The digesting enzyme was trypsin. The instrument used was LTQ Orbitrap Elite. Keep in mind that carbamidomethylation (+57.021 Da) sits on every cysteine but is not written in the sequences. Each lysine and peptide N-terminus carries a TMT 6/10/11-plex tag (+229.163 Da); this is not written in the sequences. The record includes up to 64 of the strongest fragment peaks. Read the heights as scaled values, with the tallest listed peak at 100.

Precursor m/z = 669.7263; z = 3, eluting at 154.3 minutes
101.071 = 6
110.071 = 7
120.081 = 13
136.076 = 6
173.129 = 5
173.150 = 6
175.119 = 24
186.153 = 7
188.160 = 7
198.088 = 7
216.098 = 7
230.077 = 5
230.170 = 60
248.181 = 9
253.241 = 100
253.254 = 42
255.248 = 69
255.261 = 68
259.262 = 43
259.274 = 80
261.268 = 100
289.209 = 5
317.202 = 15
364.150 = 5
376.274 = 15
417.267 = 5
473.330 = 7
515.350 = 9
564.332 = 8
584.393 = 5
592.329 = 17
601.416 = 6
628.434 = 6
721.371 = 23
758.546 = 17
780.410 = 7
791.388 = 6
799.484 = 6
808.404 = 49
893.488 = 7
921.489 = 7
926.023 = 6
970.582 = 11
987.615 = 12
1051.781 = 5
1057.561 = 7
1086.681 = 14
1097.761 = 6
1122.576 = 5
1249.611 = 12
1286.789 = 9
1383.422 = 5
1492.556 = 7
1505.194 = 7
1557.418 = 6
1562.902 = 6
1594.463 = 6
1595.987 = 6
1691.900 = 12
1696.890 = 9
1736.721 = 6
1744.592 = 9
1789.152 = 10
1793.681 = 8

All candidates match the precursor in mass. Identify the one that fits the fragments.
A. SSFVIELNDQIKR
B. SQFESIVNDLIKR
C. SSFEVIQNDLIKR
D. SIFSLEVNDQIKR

Option B. b and y ions matched in the spectrum: 2 for A, 11 for B, 5 for C and 2 for D.

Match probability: 0.99
Peak labels:
- y1, 175.119
- y4, 758.546
- y6, 987.615
- y7, 1086.681
- y9, 1286.789
- y11, 1562.902
- b1, 317.202
- b3, 592.329
- b4, 721.371
- b5, 808.404
- b6, 921.489
- y2-NH3, 515.350
- y3-NH3, 628.434
- y6-NH3, 970.582
- a1, 289.209
- a2, 417.267
- a3, 564.332
- a5, 780.410
- a6, 893.488
- internal-FES, 364.150
- imm(Q), 101.071
- imm(F), 120.081
- intact tag, 230.170